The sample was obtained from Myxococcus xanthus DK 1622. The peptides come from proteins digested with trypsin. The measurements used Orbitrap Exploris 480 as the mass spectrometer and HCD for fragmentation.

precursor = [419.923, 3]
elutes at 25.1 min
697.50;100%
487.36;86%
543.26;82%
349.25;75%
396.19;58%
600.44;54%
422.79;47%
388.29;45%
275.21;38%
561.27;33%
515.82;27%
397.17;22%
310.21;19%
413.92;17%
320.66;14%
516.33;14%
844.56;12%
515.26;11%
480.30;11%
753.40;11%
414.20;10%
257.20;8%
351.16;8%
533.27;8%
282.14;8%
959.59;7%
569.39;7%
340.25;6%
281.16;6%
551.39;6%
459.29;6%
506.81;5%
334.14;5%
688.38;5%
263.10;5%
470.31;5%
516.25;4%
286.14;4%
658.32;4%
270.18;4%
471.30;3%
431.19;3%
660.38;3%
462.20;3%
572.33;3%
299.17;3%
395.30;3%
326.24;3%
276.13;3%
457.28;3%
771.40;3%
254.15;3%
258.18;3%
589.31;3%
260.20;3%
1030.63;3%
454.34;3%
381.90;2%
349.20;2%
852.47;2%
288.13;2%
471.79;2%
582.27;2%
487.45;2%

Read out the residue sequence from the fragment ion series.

The precursor sits at m/z 419.923 with charge 3+, so the neutral mass is 1256.747 Da.

y ladder (C-terminus first), start = water + proton (19.018):
y2 275.21: +256.19 = a mass that would fit K + K
y3 388.29: +113.08 = L/I
y4 487.36: +99.07 = V
y5 600.44: +113.08 = L/I
y6 697.50: +97.06 = P
y7 844.56: +147.06 = F
y8 959.59: +115.03 = D
y9 1030.63: +71.04 = A
What remains between the final y ion and the whole peptide (MH+)? 227.12 = a gap that fits A + R, or L/I + N, or Q + V (order open)

b fragments, read from the N-terminus, starting with one proton (1.007):
b(n) 299.17: +298.16 = a gap that this step does not resolve
b(n) 414.20: +115.03 = D
b(n) 561.27: +147.07 = F
b(n) 658.32: +97.05 = P
b(n) 771.40: +113.08 = L/I

Putting the steps together: [227.12 Da]ADFPLVL[256.19 Da]. This is not a full sequence. L stands for leucine or isoleucine, which have the same mass.

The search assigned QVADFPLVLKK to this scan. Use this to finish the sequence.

- QV: calculated 227.127, observed 227.12
- KK: calculated 256.190, observed 256.19
The whole peptide comes to 1256.749 Da, against 1256.747 measured.

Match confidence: 99%
Ion assignments:
- y(2), 275.21
- y(3), 388.29
- y(4), 487.36
- y(5), 600.44
- y(6), 697.50
- y(6)(2+), 349.25
- y(7), 844.56
- y(7)(2+), 422.79
- y(8), 959.59
- y(8)(2+), 480.30
- y(9), 1030.63
- y(9)(2+), 515.82
- b(3), 299.17
- b(4), 414.20
- b(5), 561.27
- b(6), 658.32
- b(7), 771.40
- y(2)-H2O, 257.20
- y(2)-NH3, 258.18
- y(8)-H2O(2+), 471.30
- y(8)-NH3(2+), 471.79
- y(9)-H2O(2+), 506.81
- b(3)-H2O, 281.16
- b(3)-NH3, 282.14
- b(4)-H2O, 396.19
- b(4)-NH3, 397.17
- b(5)-H2O, 543.26
- b(7)-H2O, 753.40
- a(5), 533.27
- p-H2O(3+), 413.92
- int. DF, 263.10
- int. VAD, 286.14
- int. PLV, 310.21
- int. LVL, 326.24
- int. ADF, 334.14
- int. ADFP, 431.19
- int. LVLK, 454.34
- int. FPLV, 457.28
- int. PLVLK, 551.39